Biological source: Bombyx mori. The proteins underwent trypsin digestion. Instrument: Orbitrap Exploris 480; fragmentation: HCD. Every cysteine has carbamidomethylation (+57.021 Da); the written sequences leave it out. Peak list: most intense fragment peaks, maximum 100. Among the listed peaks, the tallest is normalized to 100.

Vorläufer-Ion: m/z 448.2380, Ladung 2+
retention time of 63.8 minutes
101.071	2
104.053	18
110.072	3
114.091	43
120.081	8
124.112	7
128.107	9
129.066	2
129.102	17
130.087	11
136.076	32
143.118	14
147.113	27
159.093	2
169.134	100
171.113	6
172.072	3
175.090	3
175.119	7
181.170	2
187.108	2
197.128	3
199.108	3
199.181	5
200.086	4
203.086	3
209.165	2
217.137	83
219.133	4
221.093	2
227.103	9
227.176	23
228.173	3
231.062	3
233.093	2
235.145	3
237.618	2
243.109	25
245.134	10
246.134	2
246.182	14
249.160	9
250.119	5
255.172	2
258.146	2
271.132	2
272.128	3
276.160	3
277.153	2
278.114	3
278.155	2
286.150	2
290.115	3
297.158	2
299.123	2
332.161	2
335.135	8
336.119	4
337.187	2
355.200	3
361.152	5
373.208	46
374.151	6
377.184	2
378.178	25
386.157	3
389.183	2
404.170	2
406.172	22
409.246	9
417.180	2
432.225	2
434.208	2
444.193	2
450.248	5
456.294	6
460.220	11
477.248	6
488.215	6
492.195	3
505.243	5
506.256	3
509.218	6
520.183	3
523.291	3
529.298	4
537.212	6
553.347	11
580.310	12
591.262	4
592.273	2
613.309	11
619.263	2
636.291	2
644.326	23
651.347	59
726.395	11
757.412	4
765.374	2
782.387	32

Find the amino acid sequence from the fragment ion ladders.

Charge 2+ and m/z 448.2380 put the neutral mass of the precursor at 894.461 Da.

Series: y; read from: C-terminus; start: water plus a proton (19.018):
y1 147.113: +128.095 = K
y2 246.182: +99.069 = V
y3 409.246: +163.064 = Y
y4 523.291: +114.045 = N
y5 580.310: +57.019 = G
y6 651.347: +71.037 = A
y7 782.387: +131.040 = M
Last y ion to MH+: 113.08 = L/I

This spectrum was matched to IMAGNYVK, which has a computed mass of 894.463 Da. The mass differences alone cannot distinguish L from I.

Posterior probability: 99%
Ion assignments: 217.14 -> a2 | 651.35 -> y6 | 782.39 -> y7 | 136.08 -> imm. Y | 147.11 -> y1 | 243.11 -> int(AGN) | 406.17 -> int(AGNY) | 104.05 -> imm. M | 129.10 -> y1-H2O | 246.18 -> y2 | 580.31 -> y5 | 130.09 -> y1-NH3 | 245.13 -> b2 | 409.25 -> y3 | 335.14 -> int(GNY) | 374.15 -> int(MAGN) | 523.29 -> y4 | 228.17 -> y2-H2O | 377.18 -> int(NYV)